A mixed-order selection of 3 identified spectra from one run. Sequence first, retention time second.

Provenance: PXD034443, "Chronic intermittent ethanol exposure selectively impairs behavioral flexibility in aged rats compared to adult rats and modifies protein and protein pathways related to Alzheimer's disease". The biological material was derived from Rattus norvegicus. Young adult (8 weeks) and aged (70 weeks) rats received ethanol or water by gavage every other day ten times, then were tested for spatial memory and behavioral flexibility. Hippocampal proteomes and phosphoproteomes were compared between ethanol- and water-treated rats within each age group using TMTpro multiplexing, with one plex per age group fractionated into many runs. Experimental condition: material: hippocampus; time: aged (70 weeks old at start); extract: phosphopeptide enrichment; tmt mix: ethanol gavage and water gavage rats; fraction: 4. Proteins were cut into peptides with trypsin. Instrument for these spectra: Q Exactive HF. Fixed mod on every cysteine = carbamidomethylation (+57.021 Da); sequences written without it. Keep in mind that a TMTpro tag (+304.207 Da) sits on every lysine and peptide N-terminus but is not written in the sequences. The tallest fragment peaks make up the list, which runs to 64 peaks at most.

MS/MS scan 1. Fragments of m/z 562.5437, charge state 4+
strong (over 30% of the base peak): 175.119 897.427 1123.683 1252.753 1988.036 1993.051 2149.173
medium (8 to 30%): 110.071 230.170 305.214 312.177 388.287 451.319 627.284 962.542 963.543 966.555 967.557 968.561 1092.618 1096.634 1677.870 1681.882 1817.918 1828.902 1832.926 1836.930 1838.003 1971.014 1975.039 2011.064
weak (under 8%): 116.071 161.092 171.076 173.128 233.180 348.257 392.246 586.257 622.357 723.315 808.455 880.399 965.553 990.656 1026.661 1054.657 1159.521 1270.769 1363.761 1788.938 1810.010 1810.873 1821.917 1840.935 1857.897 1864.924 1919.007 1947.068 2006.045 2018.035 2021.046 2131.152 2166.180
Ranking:
* KALS(+79.97)FDNRGEEHR - high, 99%
Marked peaks: y1+ 175.119 | y2+ 312.177 | y5+ 627.284 | y7+ 897.427 | y9+ 1159.521 | y7-NH3+ 880.399 | b4-H3PO4+ 990.656 | b6-H3PO4+ 1252.753 | b10-H2O+ 1788.938 | b11-H3PO4+ 1838.003 | imm(H) 110.071 | whole tag 305.214
Elution time: 47.7 minutes

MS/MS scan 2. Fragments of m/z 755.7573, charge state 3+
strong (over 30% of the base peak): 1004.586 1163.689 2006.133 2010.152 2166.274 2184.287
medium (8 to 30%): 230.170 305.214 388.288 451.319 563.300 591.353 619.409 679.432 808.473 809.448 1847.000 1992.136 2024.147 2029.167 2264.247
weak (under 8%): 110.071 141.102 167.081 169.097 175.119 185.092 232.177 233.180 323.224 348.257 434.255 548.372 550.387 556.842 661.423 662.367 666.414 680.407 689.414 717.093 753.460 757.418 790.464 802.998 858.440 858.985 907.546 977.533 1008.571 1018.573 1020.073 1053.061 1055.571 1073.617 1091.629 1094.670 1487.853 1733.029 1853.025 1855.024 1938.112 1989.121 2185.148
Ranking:
* EEVKS(+79.97)PVEEVK - high, 99%
Marked peaks: y1+ 451.319 | y2+ 550.387 | y3+ 679.432 | y4+ 808.473 | y5+ 907.546 | y6+ 1004.586 | b1+ 434.255 | b2+ 563.300 | b3+ 662.367 | b4+ 1094.670 | b9++ 858.440 | y3-H2O+ 661.423 | y4-H2O+ 790.464 | y7-H3PO4+ 1073.617 | y8-H3PO4++ 753.460 | y9-H3PO4++ 802.998 | b5-H3PO4+ 1163.689 | b7-H3PO4++ 680.407 | b9-H3PO4++ 809.448 | b10-H3PO4++ 858.985 | whole tag 305.214
Elution time: 70.5 minutes

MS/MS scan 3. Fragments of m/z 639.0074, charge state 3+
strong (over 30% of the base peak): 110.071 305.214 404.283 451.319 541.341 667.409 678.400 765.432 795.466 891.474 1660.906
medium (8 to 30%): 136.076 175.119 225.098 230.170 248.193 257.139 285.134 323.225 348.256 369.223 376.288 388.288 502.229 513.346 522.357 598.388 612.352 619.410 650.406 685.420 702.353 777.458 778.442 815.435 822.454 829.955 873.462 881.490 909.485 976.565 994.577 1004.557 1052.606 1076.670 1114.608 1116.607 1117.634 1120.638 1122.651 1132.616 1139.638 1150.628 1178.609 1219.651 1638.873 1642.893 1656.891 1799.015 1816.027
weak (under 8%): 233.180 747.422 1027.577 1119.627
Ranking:
* VHHSGSIQS(+79.97)FK - fairly high, 90%
* VHHSGS(+79.97)IQSFK - very low, 10%
The doubt is over which residue is modified.
Marked peaks, assuming the first: y1+ 451.319 | y2+ 598.388 | b1+ 404.283 | b2+ 541.341 | b3+ 678.400 | b4+ 765.432 | b5+ 822.454 | b6+ 909.485 | b8+ 1150.628 | y3-H3PO4+ 667.409 | y4-H3PO4+ 795.466 | y7-H3PO4+ 1052.606 | y8-H3PO4+ 1139.638 | b4-H2O+ 747.422 | b6-H2O+ 891.474 | b7-H2O+ 1004.557 | b8-H2O+ 1132.616 | b9-H3PO4+ 1219.651 | a1+ 376.288 | a2+ 513.346 | a3+ 650.406 | a6+ 881.490 | int HS 225.098 | imm(H) 110.071 | whole tag 305.214
Elution time: 53.1 minutes